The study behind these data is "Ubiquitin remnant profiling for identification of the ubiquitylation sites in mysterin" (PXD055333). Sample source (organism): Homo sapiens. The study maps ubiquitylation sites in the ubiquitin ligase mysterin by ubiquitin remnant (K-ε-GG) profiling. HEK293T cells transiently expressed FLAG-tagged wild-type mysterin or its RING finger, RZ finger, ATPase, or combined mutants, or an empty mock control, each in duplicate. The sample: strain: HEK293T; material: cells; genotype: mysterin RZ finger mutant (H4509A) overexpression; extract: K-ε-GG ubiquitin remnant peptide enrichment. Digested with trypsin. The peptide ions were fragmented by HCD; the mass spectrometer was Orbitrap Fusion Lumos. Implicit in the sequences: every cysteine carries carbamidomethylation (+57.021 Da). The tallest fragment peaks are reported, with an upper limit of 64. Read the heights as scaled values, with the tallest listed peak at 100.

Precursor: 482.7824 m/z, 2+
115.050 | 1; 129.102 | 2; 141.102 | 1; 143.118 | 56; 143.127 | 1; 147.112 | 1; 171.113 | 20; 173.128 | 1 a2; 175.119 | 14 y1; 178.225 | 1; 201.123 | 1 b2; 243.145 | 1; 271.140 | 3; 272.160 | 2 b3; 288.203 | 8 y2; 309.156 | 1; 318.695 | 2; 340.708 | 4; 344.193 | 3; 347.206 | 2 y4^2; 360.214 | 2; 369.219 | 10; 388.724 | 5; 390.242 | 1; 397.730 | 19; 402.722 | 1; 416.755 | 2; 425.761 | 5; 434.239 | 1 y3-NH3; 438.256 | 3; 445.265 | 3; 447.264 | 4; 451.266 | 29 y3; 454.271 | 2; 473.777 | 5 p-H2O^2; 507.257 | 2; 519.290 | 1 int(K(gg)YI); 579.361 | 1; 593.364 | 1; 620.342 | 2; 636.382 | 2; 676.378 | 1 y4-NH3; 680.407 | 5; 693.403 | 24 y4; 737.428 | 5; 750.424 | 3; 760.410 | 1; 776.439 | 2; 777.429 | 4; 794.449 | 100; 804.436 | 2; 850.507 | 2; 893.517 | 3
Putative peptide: VTAK(gg)YIR (firm)
Elemental formula: C43H73N13O12 | Calculated monoisotopic mass: 963.5502 Da | Precursor mass error: +0.1 ppm | Protein match: Zinc finger protein 462 (ZNF462, Q96JM2) | Taxon: Homo sapiens | Residues the ladder does not order: V1-T2